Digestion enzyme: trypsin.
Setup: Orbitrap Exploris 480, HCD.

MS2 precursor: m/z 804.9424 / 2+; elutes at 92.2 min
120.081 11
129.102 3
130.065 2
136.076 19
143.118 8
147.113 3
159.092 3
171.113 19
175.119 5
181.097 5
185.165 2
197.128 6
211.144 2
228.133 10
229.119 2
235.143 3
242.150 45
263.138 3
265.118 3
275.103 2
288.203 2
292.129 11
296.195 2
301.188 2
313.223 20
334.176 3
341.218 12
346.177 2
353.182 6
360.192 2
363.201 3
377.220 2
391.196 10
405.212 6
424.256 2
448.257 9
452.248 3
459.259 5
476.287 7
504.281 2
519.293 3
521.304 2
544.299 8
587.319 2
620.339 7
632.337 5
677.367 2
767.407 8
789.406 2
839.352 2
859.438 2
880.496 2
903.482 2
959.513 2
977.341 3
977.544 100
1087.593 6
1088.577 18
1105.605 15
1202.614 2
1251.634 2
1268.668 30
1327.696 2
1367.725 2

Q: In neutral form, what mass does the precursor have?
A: Result 1607.870 Da; calc: (m/z − 1.00728) × 2.

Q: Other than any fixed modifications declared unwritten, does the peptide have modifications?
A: No, none to report.

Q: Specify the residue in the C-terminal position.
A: K, lysine.

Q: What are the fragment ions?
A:
- imm. F, 120.081
- y(1)-H2O, 129.102
- imm. Y, 136.076
- a(2), 143.118
- y(1), 147.113
- b(2), 171.113
- int PL, 211.144
- int GAV, 228.133
- int VY-CO, 235.143
- b(3), 242.150
- int VY, 263.138
- int YQ, 292.129
- y(3), 301.188
- a(4), 313.223
- int AVY, 334.176
- b(4), 341.218
- int VYQ, 391.196
- y(4), 448.257
- int PLFT, 459.259
- a(5), 476.287
- b(5), 504.281
- y(5), 519.293
- y(10)-H2O^2, 544.299
- y(6), 620.339
- b(6), 632.337
- int PLFTAF, 677.367
- y(7), 767.407
- y(8), 880.496
- y(9), 977.544
- y(10)-H2O, 1087.593
- y(10)-NH3, 1088.577
- y(10), 1105.605
- y(11)-NH3, 1251.634
- y(11), 1268.668
- y(12), 1367.725

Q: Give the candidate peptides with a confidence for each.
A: LGAVYQPLFTAFGPK
Est. probability: 0.99